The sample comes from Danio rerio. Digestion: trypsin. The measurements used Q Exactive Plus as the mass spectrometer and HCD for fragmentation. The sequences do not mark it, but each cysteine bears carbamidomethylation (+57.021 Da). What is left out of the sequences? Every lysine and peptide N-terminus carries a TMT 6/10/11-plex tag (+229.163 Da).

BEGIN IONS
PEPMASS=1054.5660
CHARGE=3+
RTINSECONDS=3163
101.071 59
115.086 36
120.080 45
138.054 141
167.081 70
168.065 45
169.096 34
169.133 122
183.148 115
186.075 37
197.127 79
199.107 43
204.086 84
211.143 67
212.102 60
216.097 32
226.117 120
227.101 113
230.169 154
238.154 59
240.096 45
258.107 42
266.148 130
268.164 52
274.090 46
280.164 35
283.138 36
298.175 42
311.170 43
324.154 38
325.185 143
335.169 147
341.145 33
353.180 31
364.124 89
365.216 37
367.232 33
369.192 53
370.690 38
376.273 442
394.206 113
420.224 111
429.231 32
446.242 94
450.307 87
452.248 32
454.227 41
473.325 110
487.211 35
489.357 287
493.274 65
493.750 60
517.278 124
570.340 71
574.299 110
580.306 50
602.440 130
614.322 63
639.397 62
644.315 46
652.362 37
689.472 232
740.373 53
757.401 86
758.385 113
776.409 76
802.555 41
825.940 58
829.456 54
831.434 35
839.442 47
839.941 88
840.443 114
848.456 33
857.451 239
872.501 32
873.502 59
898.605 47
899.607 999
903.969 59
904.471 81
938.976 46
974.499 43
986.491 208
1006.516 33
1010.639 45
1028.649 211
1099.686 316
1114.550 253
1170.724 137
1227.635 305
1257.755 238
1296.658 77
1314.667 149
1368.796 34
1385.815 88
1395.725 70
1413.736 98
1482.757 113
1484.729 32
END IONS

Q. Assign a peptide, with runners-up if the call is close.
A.
* SEAGPSVEQLSVS[Phospho]PVQSAAEPLSLLK, 99%

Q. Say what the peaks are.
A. 899.607 = y6, 376.273 = y1, 1099.686 = y8, 1227.635 = b10, 489.357 = y2, 1114.550 = b9, 857.451 = b7, 1257.755 = y10, 689.472 = y4, 1028.649 = y7, 986.491 = b8, 230.169 = cleaved tag, 1314.667 = b11, 325.185 = int. PVQ, 1170.724 = y9, 602.440 = y3, 517.278 = b3, 169.133 = int. PV-28, 226.117 = int. AGP, 183.148 = int. PL-28, 227.101 = int. EP, 758.385 = b6, 1482.757 = b13-98, 574.299 = b4, 1413.736 = b12, 446.242 = b2, 364.124 = int. VS[Phospho]P, 1385.815 = y11, 450.307 = y6^2+, 197.127 = int. PV, 1296.658 = b11-18, 1395.725 = b12-18, 211.143 = int. PL, 101.071 = imm. Q, 829.456 = a7, 740.373 = b6-18, 839.442 = b7-18, 240.096 = int. EQ-18, 1010.639 = y7-18, 199.107 = int. EP-28, 258.107 = int. EQ, 298.175 = int. PLS, 802.555 = y5, 280.164 = int. PLS-18, 1368.796 = y11-17, 216.097 = int. QS

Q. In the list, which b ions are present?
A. b2, b3, b4, b6, b7, b8, b9, b10, b11 and b12.

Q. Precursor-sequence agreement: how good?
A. m/z calculated: 1054.5631. Resulting error: +2.8 ppm.

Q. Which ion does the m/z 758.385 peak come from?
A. The identity of the m/z 758.385 peak is b6: the first 6 residues (SEAGPS), charge 1+.

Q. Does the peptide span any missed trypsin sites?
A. No missed sites.